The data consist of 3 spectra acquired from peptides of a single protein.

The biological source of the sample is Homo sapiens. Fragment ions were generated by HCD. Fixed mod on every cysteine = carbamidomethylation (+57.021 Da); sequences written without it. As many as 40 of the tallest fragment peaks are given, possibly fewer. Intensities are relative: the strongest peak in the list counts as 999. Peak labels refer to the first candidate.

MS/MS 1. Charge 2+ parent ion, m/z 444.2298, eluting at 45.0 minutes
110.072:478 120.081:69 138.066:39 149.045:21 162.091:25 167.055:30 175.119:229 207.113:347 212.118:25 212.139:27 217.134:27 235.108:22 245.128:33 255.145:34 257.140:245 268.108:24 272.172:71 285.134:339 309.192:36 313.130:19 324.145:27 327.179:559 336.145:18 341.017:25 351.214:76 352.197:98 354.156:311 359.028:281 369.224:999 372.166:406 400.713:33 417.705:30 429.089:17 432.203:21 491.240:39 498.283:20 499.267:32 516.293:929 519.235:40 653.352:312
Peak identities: 110.072 imm(H) | 120.081 imm(F) | 175.119 y1 | 207.113 a2 | 217.134 int(FP-CO) | 235.108 b2 | 245.128 int(FP) | 255.145 y2-NH3 | 257.140 int(FH-CO) | 272.172 y2 | 285.134 int(FH) | 327.179 y5²⁺ | 351.214 y3-H2O | 352.197 y3-NH3 | 354.156 b3-H2O | 369.224 y3 | 372.166 b3 | 400.713 y6²⁺ | 432.203 int(FHF) | 491.240 a4 | 498.283 y4-H2O | 499.267 y4-NH3 | 516.293 y4 | 519.235 b4 | 653.352 y5
What it could be:
  SFHFPPR, firm

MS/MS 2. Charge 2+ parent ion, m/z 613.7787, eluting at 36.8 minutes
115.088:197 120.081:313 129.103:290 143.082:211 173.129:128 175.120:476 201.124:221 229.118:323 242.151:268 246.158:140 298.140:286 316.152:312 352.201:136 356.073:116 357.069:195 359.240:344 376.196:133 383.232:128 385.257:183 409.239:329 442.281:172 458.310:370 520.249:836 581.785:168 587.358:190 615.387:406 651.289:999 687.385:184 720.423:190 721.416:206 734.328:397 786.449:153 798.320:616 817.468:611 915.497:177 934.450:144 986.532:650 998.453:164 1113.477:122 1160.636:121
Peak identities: 175.120 y1 | 201.124 a2 | 229.118 b2 | 298.140 b3-H2O | 316.152 b3 | 376.196 y4 | 520.249 y6 | 581.785 parent-CH4SO²⁺ | 651.289 y7 | 734.328 y8-CH4SO | 798.320 y8 | 934.450 y10-CH4SO | 998.453 y10 | 1113.477 y11
What it could be:
  LDSLM[+15.9949]MGSGSGR, firm

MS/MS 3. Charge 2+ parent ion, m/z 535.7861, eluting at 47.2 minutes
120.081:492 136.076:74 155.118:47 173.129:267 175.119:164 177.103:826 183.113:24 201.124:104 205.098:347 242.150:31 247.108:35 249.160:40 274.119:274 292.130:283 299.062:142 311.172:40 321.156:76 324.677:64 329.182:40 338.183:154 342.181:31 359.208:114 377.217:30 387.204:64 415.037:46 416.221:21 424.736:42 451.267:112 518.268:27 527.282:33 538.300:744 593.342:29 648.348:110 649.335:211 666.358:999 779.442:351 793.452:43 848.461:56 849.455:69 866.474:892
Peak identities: 120.081 imm(F) | 136.076 imm(Y) | 173.129 int(SL-CO) | 175.119 y1 | 177.103 a2 | 183.113 int(SL-H2O) | 201.124 int(SL) | 205.098 b2 | 242.150 int(LQ) | 274.119 b3-H2O | 292.130 b3 | 311.172 int(SLQ-H2O) | 321.156 y2-NH3 | 324.677 y5-H2O²⁺ | 329.182 int(SLQ) | 338.183 y2 | 387.204 b4-H2O | 424.736 y7-H2O²⁺ | 451.267 y3 | 538.300 y4 | 648.348 y5-H2O | 649.335 y5-NH3 | 666.358 y5 | 779.442 y6 | 848.461 y7-H2O | 849.455 y7-NH3 | 866.474 y7
What it could be:
  GFSLQSLYR, firm

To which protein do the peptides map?
TLD domain-containing protein 2 (TLDC2, A0PJX2).

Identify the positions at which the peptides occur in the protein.
SFHFPPR (65-71), GFSLQSLYR (87-95), LDSLMMGSGSGR (162-173).

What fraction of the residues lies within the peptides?
Coverage: 28 of 215 residues, 13%.